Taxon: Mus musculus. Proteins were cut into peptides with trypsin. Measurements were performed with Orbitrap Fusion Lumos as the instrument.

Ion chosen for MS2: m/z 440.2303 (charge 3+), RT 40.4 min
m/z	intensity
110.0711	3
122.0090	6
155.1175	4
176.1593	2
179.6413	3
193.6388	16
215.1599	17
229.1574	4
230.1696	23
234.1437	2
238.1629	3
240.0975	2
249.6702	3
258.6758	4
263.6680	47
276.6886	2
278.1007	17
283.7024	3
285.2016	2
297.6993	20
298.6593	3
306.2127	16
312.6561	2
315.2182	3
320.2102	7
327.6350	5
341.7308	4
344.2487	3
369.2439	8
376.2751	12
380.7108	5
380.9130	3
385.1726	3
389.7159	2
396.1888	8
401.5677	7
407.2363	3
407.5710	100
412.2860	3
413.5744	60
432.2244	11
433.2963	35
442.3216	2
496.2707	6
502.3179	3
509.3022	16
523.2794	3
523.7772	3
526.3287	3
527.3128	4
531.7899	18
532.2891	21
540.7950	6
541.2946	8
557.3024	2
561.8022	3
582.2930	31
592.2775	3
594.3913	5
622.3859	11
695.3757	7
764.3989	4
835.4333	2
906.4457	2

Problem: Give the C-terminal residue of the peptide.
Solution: Residue: lysine (K).

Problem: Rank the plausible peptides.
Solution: [TMT6plex]-RAS[Phospho]LC[Methylthio]GK[TMT6plex] 99%

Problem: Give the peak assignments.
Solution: 407.5710 = precursor-H3PO4³⁺, 263.6680 = b3-H3PO4²⁺, 433.2963 = y2, 582.2930 = y3, 230.1696 = tag ion, 193.6388 = b1²⁺, 376.2751 = y1, 320.2102 = b4-H3PO4²⁺, 695.3757 = y4, 229.1574 = b2²⁺, 764.3989 = y5-H3PO4, 526.3287 = b3-H3PO4, 835.4333 = y6-H3PO4, 312.6561 = b3²⁺

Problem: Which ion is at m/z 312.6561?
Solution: What appears at m/z 312.6561 is b3²⁺, namely the first 3 residues (RAS), charge 2+.

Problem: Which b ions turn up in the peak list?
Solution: b1, b2 and b3.

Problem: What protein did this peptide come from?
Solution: Kinesin light chain (Klc1, Q7M6Z7), residues 545 to 551.